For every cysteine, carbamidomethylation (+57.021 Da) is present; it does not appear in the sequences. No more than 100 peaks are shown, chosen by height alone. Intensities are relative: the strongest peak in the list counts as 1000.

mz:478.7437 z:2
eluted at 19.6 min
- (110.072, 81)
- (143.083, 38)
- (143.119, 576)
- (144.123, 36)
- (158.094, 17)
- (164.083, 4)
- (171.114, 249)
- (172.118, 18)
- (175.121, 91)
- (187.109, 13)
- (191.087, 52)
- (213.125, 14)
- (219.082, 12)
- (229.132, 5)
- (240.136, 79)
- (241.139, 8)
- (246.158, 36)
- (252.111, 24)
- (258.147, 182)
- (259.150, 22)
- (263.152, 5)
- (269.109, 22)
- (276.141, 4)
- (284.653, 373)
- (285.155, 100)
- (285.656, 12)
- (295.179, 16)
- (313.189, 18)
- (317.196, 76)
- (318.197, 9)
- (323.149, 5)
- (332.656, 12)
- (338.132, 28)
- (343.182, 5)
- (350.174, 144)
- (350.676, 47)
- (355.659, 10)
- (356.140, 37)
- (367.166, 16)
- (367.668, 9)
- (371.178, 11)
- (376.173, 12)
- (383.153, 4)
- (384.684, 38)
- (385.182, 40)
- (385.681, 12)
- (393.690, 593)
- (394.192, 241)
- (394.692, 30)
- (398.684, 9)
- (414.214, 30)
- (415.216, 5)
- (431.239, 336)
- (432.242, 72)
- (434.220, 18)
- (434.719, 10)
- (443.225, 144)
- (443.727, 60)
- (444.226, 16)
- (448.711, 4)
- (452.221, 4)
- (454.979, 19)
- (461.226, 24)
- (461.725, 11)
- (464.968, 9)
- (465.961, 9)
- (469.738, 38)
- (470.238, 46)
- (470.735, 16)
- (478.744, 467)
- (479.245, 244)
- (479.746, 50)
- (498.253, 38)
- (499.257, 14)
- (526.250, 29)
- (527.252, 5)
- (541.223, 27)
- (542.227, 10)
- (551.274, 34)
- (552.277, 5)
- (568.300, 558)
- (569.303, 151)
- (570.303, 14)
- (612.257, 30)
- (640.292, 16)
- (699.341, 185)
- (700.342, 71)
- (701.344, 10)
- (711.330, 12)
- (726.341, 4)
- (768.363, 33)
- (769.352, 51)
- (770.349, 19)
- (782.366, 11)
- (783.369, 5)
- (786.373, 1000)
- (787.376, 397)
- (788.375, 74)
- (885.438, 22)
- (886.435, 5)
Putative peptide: AVSMHNAAR
Certainty: 0.99
PTMs: none; Formula: C38H65N15O12S; Share of listed intensity explained: 96%; Bonds covered: 8 of 8; Protein's organism: Homo sapiens; Residues whose order the peaks leave open: none
Annotated peaks:
175.121,y1
246.158,y2
317.196,y3
431.239,y4
568.300,y5
284.653,y5^2+
699.341,y6
350.174,y6^2+
786.373,y7
393.690,y7^2+
885.438,y8
443.225,y8^2+
171.114,b2
258.147,b3
526.250,b5
640.292,b6
711.330,b7
782.366,b8
158.094,y1-17
229.132,y2-17
414.214,y4-17
551.274,y5-17
276.141,y5-17^2+
768.363,y7-18
769.352,y7-17
384.684,y7-18^2+
385.182,y7-17^2+
434.220,y8-18^2+
240.136,b3-18
371.178,b4-18
143.119,a2
498.253,a5
469.738,parent-18^2+
478.744,parent^2+
143.083,int AA
187.109,int VS
191.087,int SM-28
219.082,int SM
252.111,int HN
269.109,int MH
323.149,int HNA
338.132,int SMH-18
356.140,int SMH
383.153,int MHN
110.072,immonium H
144.123,a2 13C
172.118,b2 13C
241.139,b3-18 13C
259.150,b3 13C
285.155,y5^2+ 13C
285.656,y5^2+ 13C2
318.197,y3 13C
350.676,y6^2+ 13C
385.681,y7-17^2+ 13C
394.192,y7^2+ 13C
394.692,y7^2+ 13C2
415.216,y4-17 13C
432.242,y4 13C
434.719,y8-18^2+ 13C
443.727,y8^2+ 13C
444.226,y8^2+ 13C2
479.245,parent^2+ 13C
479.746,parent^2+ 13C2
499.257,a5 13C
527.252,b5 13C
552.277,y5-17 13C
569.303,y5 13C
570.303,y5 13C2
700.342,y6 13C
701.344,y6 13C2
770.349,y7-17 13C
783.369,b8 13C
787.376,y7 13C
788.375,y7 13C2
886.435,y8 13C

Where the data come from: The sample was prepared from Homo sapiens. Enzyme used for proteolysis: trypsin. Ions fragmented via HCD.